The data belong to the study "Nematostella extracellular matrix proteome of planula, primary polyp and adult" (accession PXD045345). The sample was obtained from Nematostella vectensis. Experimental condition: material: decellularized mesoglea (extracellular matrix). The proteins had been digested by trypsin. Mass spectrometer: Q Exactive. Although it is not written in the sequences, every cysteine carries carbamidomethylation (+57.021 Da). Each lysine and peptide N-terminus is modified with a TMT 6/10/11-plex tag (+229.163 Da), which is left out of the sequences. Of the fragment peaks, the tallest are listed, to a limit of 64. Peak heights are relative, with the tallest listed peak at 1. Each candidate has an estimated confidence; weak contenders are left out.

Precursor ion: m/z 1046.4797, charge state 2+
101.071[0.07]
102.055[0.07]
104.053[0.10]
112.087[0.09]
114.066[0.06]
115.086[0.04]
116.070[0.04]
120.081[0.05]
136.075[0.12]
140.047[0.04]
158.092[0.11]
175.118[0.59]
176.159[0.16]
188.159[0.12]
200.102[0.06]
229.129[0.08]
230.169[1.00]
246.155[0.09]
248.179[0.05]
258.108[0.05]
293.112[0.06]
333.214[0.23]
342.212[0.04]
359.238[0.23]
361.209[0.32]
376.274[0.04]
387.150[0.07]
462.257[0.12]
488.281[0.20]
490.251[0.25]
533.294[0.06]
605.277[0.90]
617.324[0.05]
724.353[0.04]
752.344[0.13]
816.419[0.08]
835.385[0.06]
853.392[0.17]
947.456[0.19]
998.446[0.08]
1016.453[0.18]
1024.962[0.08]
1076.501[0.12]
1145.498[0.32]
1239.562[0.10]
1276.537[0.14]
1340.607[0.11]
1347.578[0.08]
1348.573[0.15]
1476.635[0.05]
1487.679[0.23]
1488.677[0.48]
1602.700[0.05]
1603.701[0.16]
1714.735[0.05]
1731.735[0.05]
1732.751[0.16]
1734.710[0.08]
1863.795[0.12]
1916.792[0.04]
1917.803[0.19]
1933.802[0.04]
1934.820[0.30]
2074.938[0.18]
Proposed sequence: MEDFTYEMAQEEIAR
Match probability: 0.99
Next best: n/a
Chemical formula: C87[13C]4H139N20[15N]O31S2; Precursor mass error: -2.1 ppm
Explained peaks:
- 175.118: y1
- 246.155: y2
- 359.238: y3
- 488.281: y4
- 617.324: y5
- 816.419: y7
- 947.456: y8
- 1076.501: y9
- 1239.562: y10
- 1340.607: y11
- 1487.679: y12
- 1602.700: y13
- 1731.735: y14
- 361.209: b1
- 490.251: b2
- 605.277: b3
- 752.344: b4
- 853.392: b5
- 1016.453: b6
- 1145.498: b7
- 1276.537: b8
- 1347.578: b9
- 158.092: y1-NH3
- 229.129: y2-NH3
- 342.212: y3-NH3
- 835.385: b5-H2O
- 998.446: b6-H2O
- 333.214: a1
- 462.257: a2
- 724.353: a4
- 200.102: AQ internal
- 258.108: QE internal
- 293.112: YE internal
- 387.150: QEE internal
- 101.071: immonium Q
- 102.055: immonium E
- 104.053: immonium M
- 112.087: immonium R-NH3
- 120.081: immonium F
- 136.075: immonium Y
- 230.169: tag ion